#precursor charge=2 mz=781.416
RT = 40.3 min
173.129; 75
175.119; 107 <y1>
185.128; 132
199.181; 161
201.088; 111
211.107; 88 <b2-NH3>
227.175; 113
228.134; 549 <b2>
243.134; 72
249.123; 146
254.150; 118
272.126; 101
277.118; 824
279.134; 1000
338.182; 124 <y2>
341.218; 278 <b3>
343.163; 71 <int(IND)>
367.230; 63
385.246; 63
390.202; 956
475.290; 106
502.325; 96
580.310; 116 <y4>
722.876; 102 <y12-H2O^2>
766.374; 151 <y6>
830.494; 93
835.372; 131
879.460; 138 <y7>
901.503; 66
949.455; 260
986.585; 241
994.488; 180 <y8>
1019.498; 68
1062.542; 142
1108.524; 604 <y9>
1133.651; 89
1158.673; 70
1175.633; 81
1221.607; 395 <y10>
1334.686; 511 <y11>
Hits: {"VQLINDLADIEYR": "almost certain"}
PTMs: none
Intensity explained: 39%
Bond coverage: 9 of 12
Order not shown by the fragments: V1-Q2, A8-D9, I10-E11

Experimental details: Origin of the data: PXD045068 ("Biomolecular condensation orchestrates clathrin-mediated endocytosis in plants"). Material from Arabidopsis thaliana was analysed. Conditions of this sample: strain: PSB-D; material: cell suspension culture. Protease for the digest: trypsin. Mass spectrometer: Q Exactive.